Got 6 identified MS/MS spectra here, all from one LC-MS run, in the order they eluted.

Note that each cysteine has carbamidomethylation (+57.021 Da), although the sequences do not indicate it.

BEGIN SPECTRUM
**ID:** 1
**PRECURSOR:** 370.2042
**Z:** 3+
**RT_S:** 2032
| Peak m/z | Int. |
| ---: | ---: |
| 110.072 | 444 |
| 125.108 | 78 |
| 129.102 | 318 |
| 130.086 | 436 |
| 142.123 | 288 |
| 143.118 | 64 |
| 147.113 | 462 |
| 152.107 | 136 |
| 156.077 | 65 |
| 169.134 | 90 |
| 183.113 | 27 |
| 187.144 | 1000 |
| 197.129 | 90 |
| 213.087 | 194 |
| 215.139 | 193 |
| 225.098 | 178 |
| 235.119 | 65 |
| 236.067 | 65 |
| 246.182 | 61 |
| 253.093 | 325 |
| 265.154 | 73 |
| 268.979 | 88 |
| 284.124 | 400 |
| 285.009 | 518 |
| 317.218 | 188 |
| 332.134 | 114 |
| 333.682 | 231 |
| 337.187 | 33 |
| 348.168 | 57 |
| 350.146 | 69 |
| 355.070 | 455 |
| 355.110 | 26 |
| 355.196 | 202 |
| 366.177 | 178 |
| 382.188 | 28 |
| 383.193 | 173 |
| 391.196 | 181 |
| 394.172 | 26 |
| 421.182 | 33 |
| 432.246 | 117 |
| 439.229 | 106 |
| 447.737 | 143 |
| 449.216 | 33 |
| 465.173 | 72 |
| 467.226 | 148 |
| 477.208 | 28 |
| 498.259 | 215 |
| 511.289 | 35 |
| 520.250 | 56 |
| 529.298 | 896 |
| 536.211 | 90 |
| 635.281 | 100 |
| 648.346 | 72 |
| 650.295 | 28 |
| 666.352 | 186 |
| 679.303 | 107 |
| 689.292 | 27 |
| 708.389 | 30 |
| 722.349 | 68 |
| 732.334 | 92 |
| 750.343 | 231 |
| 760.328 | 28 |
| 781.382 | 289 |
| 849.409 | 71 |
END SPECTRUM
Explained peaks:
ion	m/z
y1	147.113
y2	246.182
y3	317.218
y4	432.246
y5	529.298
y5++	265.154
y6	666.352
y6++	333.682
y7	781.382
y7++	391.196
y8++	447.737
y9++	498.259
b2	215.139
y1-H2O	129.102
y1-NH3	130.086
y5-H2O	511.289
y6-H2O	648.346
y7-H2O++	382.188
y8-NH3++	439.229
b2-H2O	197.129
a2	187.144
int. PD	213.087
int. DH-CO	225.098
int. HP	235.119
int. DH	253.093
int. PDA	284.124
int. DHP	350.146
int. LDH	366.177
int. PDAV	383.193
int. HPDA	421.182
int. DHPD	465.173
int. TLDH	467.226
H immonium	110.072
Call: LTLDHPDAVK
Certainty: 99%
Calculated mass: 1107.5924 Da | Error: -1.5 ppm | Matched intensity: 70% | Observed mass: 1107.591 Da

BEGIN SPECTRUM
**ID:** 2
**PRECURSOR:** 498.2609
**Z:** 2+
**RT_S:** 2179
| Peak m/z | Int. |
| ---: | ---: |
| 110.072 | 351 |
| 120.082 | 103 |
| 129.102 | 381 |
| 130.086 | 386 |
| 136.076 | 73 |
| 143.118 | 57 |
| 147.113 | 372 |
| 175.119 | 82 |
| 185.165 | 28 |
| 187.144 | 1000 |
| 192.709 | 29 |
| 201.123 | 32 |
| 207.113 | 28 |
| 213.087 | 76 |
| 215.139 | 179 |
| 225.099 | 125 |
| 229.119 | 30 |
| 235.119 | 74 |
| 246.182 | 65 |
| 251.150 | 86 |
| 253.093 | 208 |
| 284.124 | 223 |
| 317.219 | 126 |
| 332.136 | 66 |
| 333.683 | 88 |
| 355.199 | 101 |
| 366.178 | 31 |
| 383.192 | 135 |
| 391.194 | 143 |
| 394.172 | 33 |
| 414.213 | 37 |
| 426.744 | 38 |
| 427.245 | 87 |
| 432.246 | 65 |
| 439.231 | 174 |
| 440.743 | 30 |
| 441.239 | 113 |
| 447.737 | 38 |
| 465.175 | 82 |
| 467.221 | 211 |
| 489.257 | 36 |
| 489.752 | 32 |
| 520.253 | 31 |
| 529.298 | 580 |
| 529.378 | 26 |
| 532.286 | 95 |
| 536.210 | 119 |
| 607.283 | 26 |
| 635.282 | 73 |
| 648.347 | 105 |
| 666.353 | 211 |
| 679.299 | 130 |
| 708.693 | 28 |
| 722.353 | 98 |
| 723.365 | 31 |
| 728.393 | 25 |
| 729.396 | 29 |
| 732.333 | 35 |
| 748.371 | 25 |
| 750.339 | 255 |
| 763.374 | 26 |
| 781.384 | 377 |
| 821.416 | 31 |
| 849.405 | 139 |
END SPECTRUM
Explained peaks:
ion	m/z
y1	147.113
y2	246.182
y3	317.219
y4	432.246
y5	529.298
y6	666.353
y6++	333.683
y7	781.384
y7++	391.194
y8++	447.737
b2	215.139
b4	467.221
b6	679.299
b7	750.339
b8	849.405
y1-H2O	129.102
y1-NH3	130.086
y6-H2O	648.347
y7-H2O	763.374
y8-NH3++	439.231
b7-H2O	732.333
a2	187.144
a8	821.416
p-H2O++	489.257
p-NH3++	489.752
int. LD-CO	201.123
int. PD	213.087
int. DH-CO	225.099
int. LD	229.119
int. HP	235.119
int. DH	253.093
int. PDA	284.124
int. LDH	366.178
int. PDAV	383.192
int. DHPD	465.175
H immonium	110.072
Call: TLDHPDAVK
Certainty: 99%
Calculated mass: 994.5084 Da | Error: -1.1 ppm | Matched intensity: 80% | Observed mass: 994.507 Da

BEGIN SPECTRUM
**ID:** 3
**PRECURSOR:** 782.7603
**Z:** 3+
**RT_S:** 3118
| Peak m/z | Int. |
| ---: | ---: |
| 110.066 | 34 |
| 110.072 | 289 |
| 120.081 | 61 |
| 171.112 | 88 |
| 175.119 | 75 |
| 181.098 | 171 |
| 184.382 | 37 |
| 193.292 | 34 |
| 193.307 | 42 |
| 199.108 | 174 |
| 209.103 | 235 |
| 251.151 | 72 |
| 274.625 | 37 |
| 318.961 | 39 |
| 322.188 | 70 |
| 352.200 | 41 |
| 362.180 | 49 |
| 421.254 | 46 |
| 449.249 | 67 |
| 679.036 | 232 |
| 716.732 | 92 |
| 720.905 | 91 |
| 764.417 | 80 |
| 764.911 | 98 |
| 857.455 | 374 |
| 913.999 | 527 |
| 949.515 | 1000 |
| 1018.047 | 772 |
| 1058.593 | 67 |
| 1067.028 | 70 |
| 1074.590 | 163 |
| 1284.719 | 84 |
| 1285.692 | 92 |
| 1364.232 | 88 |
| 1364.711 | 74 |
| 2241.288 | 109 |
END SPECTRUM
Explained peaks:
ion	m/z
y1	175.119
y9	1058.593
y12++	720.905
y13++	764.417
y14++	857.455
y15++	913.999
y16++	949.515
y17++	1018.047
y17+++	679.036
y18++	1074.590
y18+++	716.732
b2	199.108
b4	449.249
b2-H2O	181.098
a2	171.112
a4	421.254
int. HA	209.103
int. IH	251.151
int. IHA	322.188
int. TIH	352.200
H immonium	110.072
Call: PTIHAIWSRPESTQVQNILR
Certainty: 90%
Calculated mass: 2345.2604 Da | Error: -0.6 ppm | Matched intensity: 83% | Observed mass: 2345.259 Da

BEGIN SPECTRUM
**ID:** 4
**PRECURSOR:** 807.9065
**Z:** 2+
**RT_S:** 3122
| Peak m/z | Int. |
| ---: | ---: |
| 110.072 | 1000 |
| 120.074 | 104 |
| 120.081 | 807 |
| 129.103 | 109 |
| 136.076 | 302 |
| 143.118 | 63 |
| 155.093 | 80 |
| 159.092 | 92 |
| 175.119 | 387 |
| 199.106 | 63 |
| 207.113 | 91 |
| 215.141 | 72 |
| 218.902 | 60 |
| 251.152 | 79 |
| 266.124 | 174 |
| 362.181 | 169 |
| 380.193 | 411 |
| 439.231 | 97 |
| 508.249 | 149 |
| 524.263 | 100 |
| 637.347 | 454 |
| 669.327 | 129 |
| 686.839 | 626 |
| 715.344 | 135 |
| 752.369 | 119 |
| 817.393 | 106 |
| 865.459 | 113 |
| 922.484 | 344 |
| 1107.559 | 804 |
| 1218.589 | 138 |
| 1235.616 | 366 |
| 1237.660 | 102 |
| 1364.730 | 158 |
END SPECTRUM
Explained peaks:
ion	m/z
y1	175.119
y3	524.263
y4	637.347
y5	752.369
y6	865.459
y7	922.484
y9	1107.559
y10	1235.616
y11++	686.839
b3	380.193
b4	508.249
y10-NH3	1218.589
b3-H2O	362.181
a2	215.141
int. LH	251.152
int. HQ	266.124
H immonium	110.072
Y immonium	136.076
W immonium	159.092
Call: ELHQGQGLDIYWR
Certainty: 99%
Calculated mass: 1613.7950 Da | Error: +2.1 ppm | Matched intensity: 74% | Observed mass: 1613.798 Da

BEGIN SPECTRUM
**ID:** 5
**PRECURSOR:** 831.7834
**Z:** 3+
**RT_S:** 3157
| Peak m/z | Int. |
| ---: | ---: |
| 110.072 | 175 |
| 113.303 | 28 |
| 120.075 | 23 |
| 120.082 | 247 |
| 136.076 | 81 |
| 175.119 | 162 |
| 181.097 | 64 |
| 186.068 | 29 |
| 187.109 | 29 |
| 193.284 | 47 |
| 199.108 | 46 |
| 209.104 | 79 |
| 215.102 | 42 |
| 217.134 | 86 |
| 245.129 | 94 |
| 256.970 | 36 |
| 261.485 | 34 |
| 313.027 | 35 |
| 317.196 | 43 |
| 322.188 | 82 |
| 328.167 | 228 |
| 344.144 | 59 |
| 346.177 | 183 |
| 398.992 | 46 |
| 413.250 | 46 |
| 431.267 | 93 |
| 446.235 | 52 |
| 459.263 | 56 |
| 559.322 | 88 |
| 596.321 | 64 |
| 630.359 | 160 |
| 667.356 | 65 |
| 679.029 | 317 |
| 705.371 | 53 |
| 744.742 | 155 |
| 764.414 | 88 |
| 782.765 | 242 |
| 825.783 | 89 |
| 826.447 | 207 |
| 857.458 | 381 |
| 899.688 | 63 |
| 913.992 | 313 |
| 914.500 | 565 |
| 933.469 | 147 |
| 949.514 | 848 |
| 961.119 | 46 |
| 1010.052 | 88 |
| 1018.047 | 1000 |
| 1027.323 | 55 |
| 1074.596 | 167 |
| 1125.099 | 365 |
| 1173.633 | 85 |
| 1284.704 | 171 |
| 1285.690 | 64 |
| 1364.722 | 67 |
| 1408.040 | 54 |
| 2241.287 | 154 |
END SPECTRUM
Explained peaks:
ion	m/z
y1	175.119
y11	1284.704
y13++	764.414
y14++	857.458
y15++	913.992
y16++	949.514
y17++	1018.047
y18++	1074.596
y19++	1125.099
y20++	1173.633
y20+++	782.765
b2	245.129
b3	346.177
b4	459.263
b5	596.321
b6	667.356
b3-H2O	328.167
a2	217.134
a4	431.267
p-H2O+++	825.783
int. PT-H2O	181.097
int. PT	199.108
int. HA	209.104
int. IHA	322.188
H immonium	110.072
F immonium	120.082
y15++ isotope	914.500
Call: FPTIHAIWSRPESTQVQNILR
Certainty: 99%
Calculated mass: 2492.3288 Da | Error: -0.2 ppm | Matched intensity: 72% | Observed mass: 2492.328 Da

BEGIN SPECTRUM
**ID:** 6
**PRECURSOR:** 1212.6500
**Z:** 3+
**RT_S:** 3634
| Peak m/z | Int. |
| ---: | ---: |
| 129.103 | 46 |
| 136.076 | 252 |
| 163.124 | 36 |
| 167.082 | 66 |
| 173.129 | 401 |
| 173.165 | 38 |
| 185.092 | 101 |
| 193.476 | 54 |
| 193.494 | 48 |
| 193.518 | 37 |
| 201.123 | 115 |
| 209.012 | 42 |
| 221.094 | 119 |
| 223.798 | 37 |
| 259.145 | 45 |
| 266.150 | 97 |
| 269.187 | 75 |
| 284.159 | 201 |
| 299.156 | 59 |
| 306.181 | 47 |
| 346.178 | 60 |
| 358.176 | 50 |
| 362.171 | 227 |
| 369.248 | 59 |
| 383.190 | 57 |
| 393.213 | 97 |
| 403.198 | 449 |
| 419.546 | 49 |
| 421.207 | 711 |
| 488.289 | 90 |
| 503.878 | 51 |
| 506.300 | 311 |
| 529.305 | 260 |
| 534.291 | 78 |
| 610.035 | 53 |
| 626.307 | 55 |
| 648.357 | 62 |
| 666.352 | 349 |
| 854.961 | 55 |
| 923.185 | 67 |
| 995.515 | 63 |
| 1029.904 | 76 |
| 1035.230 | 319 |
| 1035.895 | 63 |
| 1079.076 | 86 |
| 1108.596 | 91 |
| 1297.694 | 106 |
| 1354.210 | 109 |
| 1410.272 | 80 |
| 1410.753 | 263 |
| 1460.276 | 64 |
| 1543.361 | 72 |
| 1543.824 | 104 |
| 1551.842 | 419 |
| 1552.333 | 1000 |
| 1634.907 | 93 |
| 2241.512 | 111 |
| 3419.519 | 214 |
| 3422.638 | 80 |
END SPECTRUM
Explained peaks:
ion	m/z
y6	666.352
y9	995.515
y10	1108.596
y15	1634.907
b2	201.123
b4	421.207
b5	534.291
y1-H2O	129.103
b3-H2O	346.178
b4-H2O	403.198
a2	173.129
a4	393.213
a5	506.300
int. PS-H2O	167.082
int. PS	185.092
int. YG	221.094
int. PSV-H2O	266.150
int. PSV	284.159
int. PDAV	383.190
Y immonium	136.076
Call: SIYGIPSVINSANYVYFLGLEKVLTLDHPDAVK
Certainty: 90%
Calculated mass: 3634.9287 Da | Error: -0.1 ppm | Matched intensity: 44% | Observed mass: 3634.928 Da

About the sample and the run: Sample source (organism): Homo sapiens. Fragmentation by HCD.